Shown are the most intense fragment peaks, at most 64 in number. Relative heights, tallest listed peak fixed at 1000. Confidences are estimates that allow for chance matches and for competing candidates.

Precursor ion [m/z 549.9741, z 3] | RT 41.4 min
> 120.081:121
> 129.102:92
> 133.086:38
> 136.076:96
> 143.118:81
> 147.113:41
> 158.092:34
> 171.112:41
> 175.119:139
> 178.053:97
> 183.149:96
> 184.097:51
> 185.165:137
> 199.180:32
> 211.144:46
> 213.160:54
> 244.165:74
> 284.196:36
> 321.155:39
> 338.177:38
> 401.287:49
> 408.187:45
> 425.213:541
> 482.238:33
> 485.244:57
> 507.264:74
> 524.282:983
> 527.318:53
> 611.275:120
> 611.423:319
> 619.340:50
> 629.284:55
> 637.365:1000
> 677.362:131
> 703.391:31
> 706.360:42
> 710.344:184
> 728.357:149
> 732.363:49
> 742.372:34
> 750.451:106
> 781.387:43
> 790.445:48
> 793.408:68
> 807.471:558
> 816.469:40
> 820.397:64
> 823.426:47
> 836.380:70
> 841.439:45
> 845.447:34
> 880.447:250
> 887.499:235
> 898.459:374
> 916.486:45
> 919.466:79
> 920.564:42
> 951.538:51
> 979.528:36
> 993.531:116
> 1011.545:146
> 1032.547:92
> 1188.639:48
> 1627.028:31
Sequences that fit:
1. EGANKEVLGILVSYR | 0.99
Mods: none; Molecular formula: C73H122N20O23; Monoisotopic mass: 1646.8992 Da; Intensity explained: 68%; Bonds covered: 8 of 14; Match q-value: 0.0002; Neutral mass: 1646.900 Da; Order not shown by the fragments: E1-E6, S13-Y14
Ions assigned: 136.076 [imm Y], 143.118 [int(LG-CO)], 158.092 [y1-NH3], 171.112 [int(LG)], 175.119 [y1], 185.165 [int(VL-CO)], 213.160 [int(VL)], 284.196 [int(LGI)], 321.155 [y2-NH3], 408.187 [y3-NH3], 425.213 [y3], 482.238 [b5-H2O], 524.282 [y4], 611.275 [b6-H2O], 629.284 [b6], 637.365 [y5], 710.344 [b7-H2O], 728.357 [b7], 750.451 [y6], 790.445 [y7-NH3], 807.471 [y7], 823.426 [b8-H2O], 841.439 [b8], 880.447 [b9-H2O], 898.459 [b9], 993.531 [b10-H2O], 1011.545 [b10]

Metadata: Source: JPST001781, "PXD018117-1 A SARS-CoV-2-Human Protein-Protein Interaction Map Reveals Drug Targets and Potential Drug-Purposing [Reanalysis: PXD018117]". The protein sample was treated with trypsin for digestion. What were the spectra measured on? Q Exactive Plus.